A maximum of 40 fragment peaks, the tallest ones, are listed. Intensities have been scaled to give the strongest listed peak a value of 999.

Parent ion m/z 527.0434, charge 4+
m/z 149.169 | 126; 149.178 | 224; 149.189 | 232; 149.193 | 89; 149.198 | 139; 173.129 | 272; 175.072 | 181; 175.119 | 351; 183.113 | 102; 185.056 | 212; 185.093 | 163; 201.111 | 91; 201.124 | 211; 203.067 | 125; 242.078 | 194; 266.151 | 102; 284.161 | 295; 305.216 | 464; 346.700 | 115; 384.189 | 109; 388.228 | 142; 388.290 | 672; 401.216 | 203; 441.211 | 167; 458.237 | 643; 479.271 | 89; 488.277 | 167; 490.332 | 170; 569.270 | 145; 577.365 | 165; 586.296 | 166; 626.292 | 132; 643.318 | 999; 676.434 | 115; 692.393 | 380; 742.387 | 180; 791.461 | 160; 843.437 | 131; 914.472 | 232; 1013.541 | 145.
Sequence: DSGK(tmtpro)VTTVVATVGQGPER
Confidence in the match: 99%
Modified residues: a TMTpro tag on K4
Theoretical neutral mass: 2104.1449 Da
Precursor error: -0.2 ppm
Matched intensity: 75%
Backbone bonds with an ion: 12 of 17
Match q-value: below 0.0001
Source protein: Glycogen synthase kinase-3 alpha (Gsk3a, Q2NL51)
Residues: 96-113
Neutral mass: 2104.144 Da
Order taken from the database: D1-S2, G3-K4, T6-V8, P16-E17
Peak identities: 175.119 is y_1; 401.216 is y_3; 201.111 is y_3(2+); 458.237 is y_4; 586.296 is y_5; 643.318 is y_6; 742.387 is y_7; 843.437 is y_8; 914.472 is y_9; 1013.541 is y_10; 203.067 is b_2; 692.393 is b_4; 346.700 is b_4(2+); 791.461 is b_5; 384.189 is y_3-NH3; 441.211 is y_4-NH3; 569.270 is y_5-NH3; 626.292 is y_6-NH3; 185.056 is b_2-H2O; 242.078 is b_3-H2O; 488.277 is b_7-H2O(2+); 175.072 is a_2; 173.129 is internal-VT-CO; 183.113 is internal-VT-H2O; 201.124 is internal-VT; 490.332 is internal-GK(tmtpro); 577.365 is internal-SGK(tmtpro); 676.434 is internal-SGK(tmtpro)V; 305.216 is intact tag

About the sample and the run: Species: Mus musculus. Sample conditions: strain: Ts65Dn x B6C3F1 offspring; material: cerebral cortex synaptic fraction; extract: Triton-insoluble synaptic fraction. Enzyme: trypsin. Note that the instrument was Orbitrap Fusion.